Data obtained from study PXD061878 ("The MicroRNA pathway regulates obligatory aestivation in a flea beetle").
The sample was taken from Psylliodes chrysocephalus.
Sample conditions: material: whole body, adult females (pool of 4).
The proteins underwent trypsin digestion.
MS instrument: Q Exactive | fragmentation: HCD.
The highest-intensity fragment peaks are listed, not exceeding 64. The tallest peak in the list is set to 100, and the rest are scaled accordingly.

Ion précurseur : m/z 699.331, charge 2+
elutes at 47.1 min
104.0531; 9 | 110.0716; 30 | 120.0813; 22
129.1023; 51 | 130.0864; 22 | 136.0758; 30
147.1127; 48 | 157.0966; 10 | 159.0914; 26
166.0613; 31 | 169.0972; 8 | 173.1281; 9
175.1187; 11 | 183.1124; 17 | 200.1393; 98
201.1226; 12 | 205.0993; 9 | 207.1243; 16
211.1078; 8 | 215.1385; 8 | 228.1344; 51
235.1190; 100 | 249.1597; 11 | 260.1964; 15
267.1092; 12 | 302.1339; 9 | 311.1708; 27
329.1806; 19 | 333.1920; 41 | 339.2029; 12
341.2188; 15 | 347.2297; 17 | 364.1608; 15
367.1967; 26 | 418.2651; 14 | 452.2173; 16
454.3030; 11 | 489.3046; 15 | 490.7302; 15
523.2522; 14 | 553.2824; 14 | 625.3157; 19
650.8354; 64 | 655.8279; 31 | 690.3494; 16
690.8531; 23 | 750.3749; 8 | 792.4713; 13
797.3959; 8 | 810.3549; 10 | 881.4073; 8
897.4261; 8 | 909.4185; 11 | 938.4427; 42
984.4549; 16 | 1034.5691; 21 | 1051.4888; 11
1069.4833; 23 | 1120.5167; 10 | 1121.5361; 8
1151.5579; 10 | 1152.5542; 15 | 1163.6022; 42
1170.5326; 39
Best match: NLTMGMNLASMSK
Reliability: 0.99
Calculated monoisotopic mass: 1396.6513 Da
Explained intensity: 34%
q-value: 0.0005
Organism: Psylliodes chrysocephalus
Precursor neutral mass: 1396.647 Da
Stretches of unproven order: N1-L2, G5-M6, N7-L8, S10-S12
Fragment matches:
immonium M: 104.0531
y1-H2O: 129.1023
y1-NH3: 130.0864
y1: 147.1127
a2: 200.1393
b2-NH3: 211.1078
b2: 228.1344
b3-H2O: 311.1708
b3: 329.1806
y4: 452.2173
y5: 523.2522
y7: 750.3749
y9: 938.4427
y10: 1069.4833
y11: 1170.5326